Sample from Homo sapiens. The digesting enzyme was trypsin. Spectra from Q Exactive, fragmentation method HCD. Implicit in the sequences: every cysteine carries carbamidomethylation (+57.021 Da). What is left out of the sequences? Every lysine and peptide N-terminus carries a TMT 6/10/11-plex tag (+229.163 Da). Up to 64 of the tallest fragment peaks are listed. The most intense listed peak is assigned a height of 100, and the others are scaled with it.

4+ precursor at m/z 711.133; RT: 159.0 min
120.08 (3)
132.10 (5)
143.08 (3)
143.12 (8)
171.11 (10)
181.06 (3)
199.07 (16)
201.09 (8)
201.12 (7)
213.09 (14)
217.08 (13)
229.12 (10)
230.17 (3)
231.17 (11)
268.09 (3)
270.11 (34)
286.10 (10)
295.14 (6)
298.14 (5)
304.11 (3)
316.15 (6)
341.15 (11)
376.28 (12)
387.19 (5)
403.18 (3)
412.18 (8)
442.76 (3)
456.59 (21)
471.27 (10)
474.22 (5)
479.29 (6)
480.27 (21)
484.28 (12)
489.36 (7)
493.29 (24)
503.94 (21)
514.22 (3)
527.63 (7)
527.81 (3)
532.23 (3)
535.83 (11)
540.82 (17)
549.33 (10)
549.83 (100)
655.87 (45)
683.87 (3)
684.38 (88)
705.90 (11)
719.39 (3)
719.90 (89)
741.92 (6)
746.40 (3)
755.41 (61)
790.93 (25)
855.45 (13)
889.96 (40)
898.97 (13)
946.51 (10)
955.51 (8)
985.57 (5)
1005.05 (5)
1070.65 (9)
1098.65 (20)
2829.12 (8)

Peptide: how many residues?
Residue count: 27.

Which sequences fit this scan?
RTGPAATTLPDGAAAESLVESSEVAVI
Confidence: near certain

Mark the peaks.
132.10: y1 +I, 231.17: y2 +V, 442.76: b7²⁺, 985.57: b8 +T, 493.29: b8²⁺, 1098.65: b9 +L, 549.83: b9²⁺, 655.87: b11²⁺ +PD, 684.38: b12²⁺ +G, 719.90: b13²⁺ +A, 755.41: b14²⁺ +A, 790.93: b15²⁺ +A, 855.45: b16²⁺ +E, 898.97: b17²⁺ +S, 955.51: b18²⁺ +L, 1005.05: b19²⁺ +V, 484.28: b8-H2O²⁺, 540.82: b9-H2O²⁺, 746.40: b14-H2O²⁺, 889.96: b17-H2O²⁺, 946.51: b18-H2O²⁺, 1070.65: a9, 143.08: int AA, 143.12: int VA-CO, 171.11: int VA, 199.07: int ES-H2O, 201.09: int AE, 201.12: int SL, 213.09: int PD, 217.08: int ES, 229.12: int VE, 270.11: int PDG, 286.10: int ESS-H2O, 298.14: int VES-H2O, 304.11: int ESS, 316.15: int VES, 341.15: int PDGA, 387.19: int SEVA, 403.18: int VESS, 412.18: int PDGAA, 230.17: whole tag